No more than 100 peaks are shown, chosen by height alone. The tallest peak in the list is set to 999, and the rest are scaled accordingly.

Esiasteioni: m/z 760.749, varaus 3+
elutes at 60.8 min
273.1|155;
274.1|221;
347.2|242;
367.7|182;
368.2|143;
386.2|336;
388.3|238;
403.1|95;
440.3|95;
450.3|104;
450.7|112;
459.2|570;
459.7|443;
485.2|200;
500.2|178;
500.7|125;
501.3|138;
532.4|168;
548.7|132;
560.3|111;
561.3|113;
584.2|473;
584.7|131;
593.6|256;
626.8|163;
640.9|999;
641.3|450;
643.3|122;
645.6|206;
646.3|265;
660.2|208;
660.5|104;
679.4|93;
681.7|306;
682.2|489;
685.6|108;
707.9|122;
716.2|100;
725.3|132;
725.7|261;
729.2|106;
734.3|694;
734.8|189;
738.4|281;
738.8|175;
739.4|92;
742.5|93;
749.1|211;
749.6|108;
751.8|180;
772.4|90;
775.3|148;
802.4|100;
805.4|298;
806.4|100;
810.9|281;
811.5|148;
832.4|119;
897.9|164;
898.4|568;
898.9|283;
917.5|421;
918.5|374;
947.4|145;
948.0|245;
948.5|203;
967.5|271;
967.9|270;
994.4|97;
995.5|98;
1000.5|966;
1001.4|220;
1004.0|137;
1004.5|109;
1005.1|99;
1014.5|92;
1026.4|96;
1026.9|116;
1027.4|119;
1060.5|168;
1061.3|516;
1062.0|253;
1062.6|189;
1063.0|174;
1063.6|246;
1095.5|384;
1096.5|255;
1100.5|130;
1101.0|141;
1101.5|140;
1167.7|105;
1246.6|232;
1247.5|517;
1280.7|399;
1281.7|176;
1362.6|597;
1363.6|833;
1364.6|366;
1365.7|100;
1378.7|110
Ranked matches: {"(+304.21)-RSEQPPPALPQDVVDATR": "99%"}
Theoretical neutral mass: 2279.2194 Da
Share of listed intensity explained: 21%
Cleavages seen: 8 of 17
Precursor neutral mass: 2279.225 Da
Order not fixed by the main ion series: R1-Q4, P6-A8, P10-Q11, V14-D15, A16-R18
Labelled peaks:
347.2: y3
500.7: y9++ or b6++
561.3: y5
640.9: b9++
643.3: y6-NH3
660.2: y6
738.4: y14++
775.3: y7
805.4: b4
806.4: b4 isotope
810.9: b12++
967.5: b15++
1000.5: y9
1001.4: y9 isotope
1167.7: b8
1280.7: b9
1378.7: y13

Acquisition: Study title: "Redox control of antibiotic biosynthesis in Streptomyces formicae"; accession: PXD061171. The biological source of the sample is Streptomyces formicae. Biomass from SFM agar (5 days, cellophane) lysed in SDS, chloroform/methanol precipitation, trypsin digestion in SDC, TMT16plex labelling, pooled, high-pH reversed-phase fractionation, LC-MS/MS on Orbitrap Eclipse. Sample conditions: material: whole-cell biomass; medium: SFM agar; time: 5 days growth. Proteins were digested with trypsin. These are CID spectra acquired on Orbitrap Eclipse. Fragments were measured at unit resolution, so match them within 0.5 m/z.